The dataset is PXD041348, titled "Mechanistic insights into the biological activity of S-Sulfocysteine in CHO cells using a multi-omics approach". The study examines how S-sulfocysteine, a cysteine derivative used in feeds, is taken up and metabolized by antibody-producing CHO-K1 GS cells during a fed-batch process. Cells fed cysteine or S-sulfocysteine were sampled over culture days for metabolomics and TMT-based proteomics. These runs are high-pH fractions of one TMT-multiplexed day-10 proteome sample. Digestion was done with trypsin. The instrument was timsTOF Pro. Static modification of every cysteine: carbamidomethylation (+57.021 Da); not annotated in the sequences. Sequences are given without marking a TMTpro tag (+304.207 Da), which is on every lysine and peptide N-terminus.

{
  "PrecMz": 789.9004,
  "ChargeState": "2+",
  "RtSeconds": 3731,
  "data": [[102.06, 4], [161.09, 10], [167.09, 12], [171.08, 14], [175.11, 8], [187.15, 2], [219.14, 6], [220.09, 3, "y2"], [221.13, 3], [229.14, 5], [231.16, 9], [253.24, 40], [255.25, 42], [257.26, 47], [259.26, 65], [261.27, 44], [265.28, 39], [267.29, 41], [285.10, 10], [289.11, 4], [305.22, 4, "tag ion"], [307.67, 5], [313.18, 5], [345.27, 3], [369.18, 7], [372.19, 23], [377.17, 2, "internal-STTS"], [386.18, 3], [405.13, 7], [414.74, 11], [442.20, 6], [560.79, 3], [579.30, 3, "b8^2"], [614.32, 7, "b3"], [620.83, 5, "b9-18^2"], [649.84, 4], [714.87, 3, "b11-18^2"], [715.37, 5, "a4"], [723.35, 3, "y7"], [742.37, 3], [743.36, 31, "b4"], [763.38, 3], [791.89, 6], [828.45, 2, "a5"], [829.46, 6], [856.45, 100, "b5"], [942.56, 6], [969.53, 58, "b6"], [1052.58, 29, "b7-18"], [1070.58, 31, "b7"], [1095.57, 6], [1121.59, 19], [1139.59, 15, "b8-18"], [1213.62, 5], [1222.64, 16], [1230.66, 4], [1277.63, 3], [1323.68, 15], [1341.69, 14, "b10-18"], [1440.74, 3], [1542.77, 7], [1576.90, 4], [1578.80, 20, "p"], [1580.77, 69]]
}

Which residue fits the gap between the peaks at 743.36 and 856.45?
With a residue mass of 113.08, leucine or isoleucine (L/I) matches the gap of 113.09.

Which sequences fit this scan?
#1 HGDEIITSTTSN, probability 0.99